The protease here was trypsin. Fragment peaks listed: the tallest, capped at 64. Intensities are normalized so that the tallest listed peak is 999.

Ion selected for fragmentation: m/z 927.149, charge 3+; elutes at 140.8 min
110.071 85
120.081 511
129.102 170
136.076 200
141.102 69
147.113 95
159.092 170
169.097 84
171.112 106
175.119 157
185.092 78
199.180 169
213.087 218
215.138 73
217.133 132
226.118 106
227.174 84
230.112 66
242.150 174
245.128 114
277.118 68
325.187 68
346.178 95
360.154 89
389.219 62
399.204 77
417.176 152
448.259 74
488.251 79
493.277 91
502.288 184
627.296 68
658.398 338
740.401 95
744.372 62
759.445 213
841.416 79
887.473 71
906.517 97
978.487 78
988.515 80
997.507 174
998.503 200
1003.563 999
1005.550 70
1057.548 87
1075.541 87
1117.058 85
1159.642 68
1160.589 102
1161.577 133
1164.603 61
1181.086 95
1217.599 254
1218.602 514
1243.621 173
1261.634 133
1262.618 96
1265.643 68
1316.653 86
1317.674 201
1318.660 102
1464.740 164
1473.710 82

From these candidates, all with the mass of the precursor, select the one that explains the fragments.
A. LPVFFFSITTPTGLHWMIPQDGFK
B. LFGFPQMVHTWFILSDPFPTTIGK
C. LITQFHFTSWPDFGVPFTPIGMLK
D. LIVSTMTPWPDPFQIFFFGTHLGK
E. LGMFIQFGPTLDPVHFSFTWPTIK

Answer C: LITQFHFTSWPDFGVPFTPIGMLK. Looking at matched b and y ions, we get 4 for A, 3 for B, 15 for C, 2 for D and 3 for E.

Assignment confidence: very high
Peaks accounted for: y9 = 1003.56, imm(F) = 120.08, y6 = 658.40, y21-18^2 = 1217.60, internal-PD = 213.09, y7 = 759.45, y9^2 = 502.29, b10-18 = 1243.62, imm(W) = 159.09, y1-18 = 129.10, a2 = 199.18, internal-PDFG = 417.18, b10 = 1261.63, internal-PF-28 = 217.13, internal-PF = 245.13, internal-IG = 171.11, y8 = 906.52, internal-PFT = 346.18, b6 = 740.40, y1 = 147.11, y9-18^2 = 493.28, internal-PDF = 360.15, b9-18 = 1057.55, b9 = 1075.54, imm(H) = 110.07, b2 = 227.17, b12 = 1473.71, b8 = 988.52, internal-PD-28 = 185.09, internal-PIGM = 399.20, y4 = 448.26, internal-IT = 215.14, b7 = 887.47, y11 = 1159.64, internal-TQ = 230.11